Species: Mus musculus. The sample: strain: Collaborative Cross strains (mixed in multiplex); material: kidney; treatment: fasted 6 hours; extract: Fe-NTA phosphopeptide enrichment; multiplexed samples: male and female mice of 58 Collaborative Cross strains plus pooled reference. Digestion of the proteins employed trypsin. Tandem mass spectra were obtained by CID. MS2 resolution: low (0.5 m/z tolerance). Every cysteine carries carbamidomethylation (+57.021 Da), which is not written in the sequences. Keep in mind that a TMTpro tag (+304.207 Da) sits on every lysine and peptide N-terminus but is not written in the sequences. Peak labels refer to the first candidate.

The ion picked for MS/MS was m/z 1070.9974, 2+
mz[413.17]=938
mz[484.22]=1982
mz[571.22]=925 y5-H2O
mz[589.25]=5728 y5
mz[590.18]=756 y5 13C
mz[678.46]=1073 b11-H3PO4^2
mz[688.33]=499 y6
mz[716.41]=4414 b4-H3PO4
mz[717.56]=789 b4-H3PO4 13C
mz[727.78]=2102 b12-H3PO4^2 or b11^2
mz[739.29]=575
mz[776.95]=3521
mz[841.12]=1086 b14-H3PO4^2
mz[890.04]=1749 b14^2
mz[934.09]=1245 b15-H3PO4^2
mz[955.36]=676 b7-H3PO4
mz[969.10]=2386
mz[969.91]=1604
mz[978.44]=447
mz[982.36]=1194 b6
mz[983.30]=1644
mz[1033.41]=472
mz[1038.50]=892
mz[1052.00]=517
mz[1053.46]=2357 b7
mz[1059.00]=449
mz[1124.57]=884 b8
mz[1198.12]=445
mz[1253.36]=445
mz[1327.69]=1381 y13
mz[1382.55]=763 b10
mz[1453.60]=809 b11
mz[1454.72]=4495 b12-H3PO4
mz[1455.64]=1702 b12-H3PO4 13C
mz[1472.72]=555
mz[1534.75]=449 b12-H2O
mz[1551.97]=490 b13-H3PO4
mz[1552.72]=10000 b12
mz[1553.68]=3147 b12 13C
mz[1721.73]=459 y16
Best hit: DRAS[+79.9663]PAAAEEAVPEWAS
Confidence in the match: 0.99
Share of listed intensity explained: 74% | Cleavages seen: 9 of 16 | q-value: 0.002 | Source protein: Synaptopodin (Synpo, Q8CC35) | Protein positions: 669-685 | Observed mass: 2139.980 Da | Termini: one end was not made by the enzyme